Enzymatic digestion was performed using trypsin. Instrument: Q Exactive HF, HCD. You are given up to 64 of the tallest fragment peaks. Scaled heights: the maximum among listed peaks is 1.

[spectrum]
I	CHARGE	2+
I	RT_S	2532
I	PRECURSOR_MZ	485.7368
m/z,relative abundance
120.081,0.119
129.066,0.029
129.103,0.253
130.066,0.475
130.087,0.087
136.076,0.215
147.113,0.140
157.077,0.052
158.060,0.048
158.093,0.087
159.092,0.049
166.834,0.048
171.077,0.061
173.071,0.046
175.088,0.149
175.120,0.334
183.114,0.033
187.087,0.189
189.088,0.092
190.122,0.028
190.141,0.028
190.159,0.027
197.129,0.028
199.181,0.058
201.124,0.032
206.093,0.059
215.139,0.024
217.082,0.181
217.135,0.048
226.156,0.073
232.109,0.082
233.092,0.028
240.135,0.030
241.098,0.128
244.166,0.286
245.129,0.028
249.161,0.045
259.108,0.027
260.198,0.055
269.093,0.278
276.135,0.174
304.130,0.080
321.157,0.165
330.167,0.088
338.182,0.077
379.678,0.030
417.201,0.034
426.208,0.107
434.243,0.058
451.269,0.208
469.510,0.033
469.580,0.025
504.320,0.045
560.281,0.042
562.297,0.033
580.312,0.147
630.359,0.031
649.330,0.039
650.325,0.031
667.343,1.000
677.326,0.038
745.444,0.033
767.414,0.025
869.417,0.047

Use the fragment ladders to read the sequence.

The precursor m/z of 485.7368 at charge 2+ translates to a neutral mass of 969.459 Da.

In the y series, reading runs from the C-terminus and begins at water plus a proton (19.018):
y1 175.120: +156.102 = R
y2 338.182: +163.062 = Y
y3 451.269: +113.087 = L/I
y4 580.312: +129.043 = E
y5 667.343: +87.031 = S
y ion 869.417: +202.074 = tentatively A + M, or C + V, or D + S, order unknown
End of the y ladder to MH+: 101.05 = T

Together the steps give T{202.074}SELYR, with each open stretch written as its mass. L is written for L/I.

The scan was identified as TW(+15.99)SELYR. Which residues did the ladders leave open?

The gap of 202.074 is W(+15.99), calculated 202.074.
Its calculated mass is 969.456 Da, and the precursor gives 969.459.

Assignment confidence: 90%
What each peak is:
- immonium Y, 136.08
- y1-NH3, 158.09
- immonium W, 159.09
- y1, 175.12
- internal SE-CO, 189.09
- internal SE, 217.08
- a2, 276.14
- b2, 304.13
- y2-NH3, 321.16
- internal SEL, 330.17
- y2, 338.18
- y6-H2O(2+), 426.21
- y3-NH3, 434.24
- y3, 451.27
- y4-H2O, 562.30
- y4, 580.31
- y5-H2O, 649.33
- y5, 667.34
- y6, 869.42